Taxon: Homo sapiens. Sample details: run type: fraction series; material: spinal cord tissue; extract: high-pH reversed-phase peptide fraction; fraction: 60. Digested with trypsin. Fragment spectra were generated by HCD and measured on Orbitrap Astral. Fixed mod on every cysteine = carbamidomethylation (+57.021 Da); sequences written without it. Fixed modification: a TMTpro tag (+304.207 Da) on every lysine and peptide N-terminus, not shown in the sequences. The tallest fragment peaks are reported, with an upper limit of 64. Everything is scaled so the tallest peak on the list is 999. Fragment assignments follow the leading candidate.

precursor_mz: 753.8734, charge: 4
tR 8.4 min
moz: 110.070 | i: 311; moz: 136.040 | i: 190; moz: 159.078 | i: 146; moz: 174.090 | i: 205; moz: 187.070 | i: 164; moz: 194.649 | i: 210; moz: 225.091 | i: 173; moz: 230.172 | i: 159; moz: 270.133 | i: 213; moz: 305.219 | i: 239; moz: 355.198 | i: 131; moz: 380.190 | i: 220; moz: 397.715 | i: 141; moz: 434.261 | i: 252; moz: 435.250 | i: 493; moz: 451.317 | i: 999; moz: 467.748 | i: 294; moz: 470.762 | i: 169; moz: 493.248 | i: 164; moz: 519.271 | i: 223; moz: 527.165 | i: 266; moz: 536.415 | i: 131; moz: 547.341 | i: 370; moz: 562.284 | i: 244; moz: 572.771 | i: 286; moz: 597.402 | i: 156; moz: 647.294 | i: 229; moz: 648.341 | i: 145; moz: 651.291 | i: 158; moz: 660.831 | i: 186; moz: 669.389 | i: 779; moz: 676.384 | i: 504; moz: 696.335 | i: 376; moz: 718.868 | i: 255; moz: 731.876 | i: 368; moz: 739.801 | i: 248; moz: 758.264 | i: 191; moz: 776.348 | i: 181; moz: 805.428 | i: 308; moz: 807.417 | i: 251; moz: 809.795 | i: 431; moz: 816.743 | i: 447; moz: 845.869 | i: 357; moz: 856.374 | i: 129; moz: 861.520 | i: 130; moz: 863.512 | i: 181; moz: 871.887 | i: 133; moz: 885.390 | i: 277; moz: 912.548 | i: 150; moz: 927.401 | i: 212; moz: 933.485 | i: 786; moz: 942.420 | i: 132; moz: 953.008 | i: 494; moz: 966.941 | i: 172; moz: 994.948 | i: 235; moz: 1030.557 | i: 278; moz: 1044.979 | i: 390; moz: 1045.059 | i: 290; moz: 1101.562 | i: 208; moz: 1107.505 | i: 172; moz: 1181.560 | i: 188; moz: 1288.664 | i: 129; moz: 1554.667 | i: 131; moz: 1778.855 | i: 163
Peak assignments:
451.317: y(1)
933.485: b(5)
669.389: y(3)
676.384: b(3)
547.341: b(2)
845.869: b(11)(2+)
110.070: imm H
805.428: b(4)
434.261: b(1)
994.948: b(14)(2+)
380.190: internal-EHL
Sequence: ELEEQMDMNEHLQGQLNSMK - strong, 90%
Elemental formula: C113[13C]14H208N30[15N]4O43S3; Calculated monoisotopic mass: 3011.4648 Da; Error: -0.1 ppm; Intensity explained: 30%; Bond coverage: 9 of 19; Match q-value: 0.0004; Protein match: Cingulin-like protein 1 (CGNL1, Q0VF96); Location: 1235-1254; Precursor neutral mass: 3011.464 Da; Order taken from the database: M6-H11, L12-G14, Q15-N17, S18-M19